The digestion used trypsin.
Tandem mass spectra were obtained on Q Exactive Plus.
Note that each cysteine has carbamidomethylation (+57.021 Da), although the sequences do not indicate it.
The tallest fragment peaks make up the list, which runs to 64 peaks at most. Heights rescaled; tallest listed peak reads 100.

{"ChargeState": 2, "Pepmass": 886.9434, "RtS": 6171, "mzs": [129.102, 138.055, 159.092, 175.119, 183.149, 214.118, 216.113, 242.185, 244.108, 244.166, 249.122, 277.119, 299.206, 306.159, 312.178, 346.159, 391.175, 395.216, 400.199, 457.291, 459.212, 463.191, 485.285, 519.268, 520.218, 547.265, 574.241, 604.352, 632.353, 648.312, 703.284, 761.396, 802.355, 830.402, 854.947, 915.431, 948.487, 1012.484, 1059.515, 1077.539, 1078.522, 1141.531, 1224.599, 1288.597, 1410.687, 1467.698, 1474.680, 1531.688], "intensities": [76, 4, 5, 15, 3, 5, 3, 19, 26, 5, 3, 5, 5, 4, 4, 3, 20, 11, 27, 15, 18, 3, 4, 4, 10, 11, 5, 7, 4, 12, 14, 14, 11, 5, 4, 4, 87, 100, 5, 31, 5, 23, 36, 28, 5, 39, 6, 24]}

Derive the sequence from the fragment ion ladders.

The neutral mass of the precursor (m/z 886.9434, 2+) is 1771.872 Da.

y series (read from the C-terminus; start 19.018, water plus a proton):
y1 175.119: +156.101 = R
y2 312.178: +137.059 = H
y3 459.212: +147.034 = M(+15.99)
y4 574.241: +115.029 = D
y5 703.284: +129.043 = E
y6 802.355: +99.071 = V
y7 915.431: +113.076 = L/I
y8 1012.484: +97.053 = P
y9 1141.531: +129.047 = E
y10 1288.597: +147.066 = F
y11 1474.680: +186.083 = W
y12 1531.688: +57.008 = G
Difference between MH+ and the last y ion: 241.19 = a gap that fits K + L/I (order open)

b-ion ladder, read starting at the N-terminus, from a single proton (1.007):
b2 242.185: +241.178 = a gap that fits K + L/I (order open)
b3 299.206: +57.021 = G
b4 485.285: +186.079 = W
b5 632.353: +147.068 = F
b6 761.396: +129.043 = E

Putting the steps together: {241.178}GWFEPLVEDM[Oxidation]HR. This is not a full sequence. L stands for leucine or isoleucine, which have the same mass.

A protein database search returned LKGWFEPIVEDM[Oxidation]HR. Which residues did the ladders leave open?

LK weighs 241.179, for the gap of 241.178.
Peptide mass: 1771.872 Da (calculated).

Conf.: 99%
Fragment matches: Imm-W = 159.092 | y1 = 175.119 | b2 = 242.185 | b3 = 299.206 | y2 = 312.178 | int(GWF) = 391.175 | y3-CH4SO = 395.216 | a4 = 457.291 | y3 = 459.212 | b4 = 485.285 | int(KGWF) = 519.268 | int(GWFE) = 520.218 | y4 = 574.241 | b5 = 632.353 | y5 = 703.284 | b6 = 761.396 | y6 = 802.355 | y13^2 = 830.402 | precursor-CH4SO^2 = 854.947 | y7 = 915.431 | y8-CH4SO = 948.487 | y8 = 1012.484 | y9 = 1141.531 | y10-CH4SO = 1224.599 | y10 = 1288.597 | y12-CH4SO = 1467.698 | y11 = 1474.680 | y12 = 1531.688